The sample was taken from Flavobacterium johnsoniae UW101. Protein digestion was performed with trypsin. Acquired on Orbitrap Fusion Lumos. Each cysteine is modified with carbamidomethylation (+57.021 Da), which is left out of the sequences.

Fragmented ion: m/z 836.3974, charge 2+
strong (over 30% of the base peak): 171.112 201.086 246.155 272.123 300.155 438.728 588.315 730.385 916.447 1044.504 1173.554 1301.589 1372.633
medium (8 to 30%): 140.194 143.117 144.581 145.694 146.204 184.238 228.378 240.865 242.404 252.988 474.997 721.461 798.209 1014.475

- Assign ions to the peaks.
  246.155 y2 +AR, 588.315 y5 +LND, 730.385 y7 +AA, 916.447 y9 +GE, 1044.504 y10 +Q, 1372.633 y13 +AEQ, 171.112 b2 +VA, 300.155 b3 +E, 143.117 a2, 201.086 int(AE), 272.123 int(AEA)

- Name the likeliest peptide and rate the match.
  {"VAEAEQQGEAALNDAR": "98%"}

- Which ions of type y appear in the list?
  y2, y5, y7, y9, y10 and y13.

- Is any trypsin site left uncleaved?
  None present.

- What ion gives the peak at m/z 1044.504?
  m/z 1044.504 is identified as y10, representing the last 10 residues (QGEAALNDAR), charge 1+.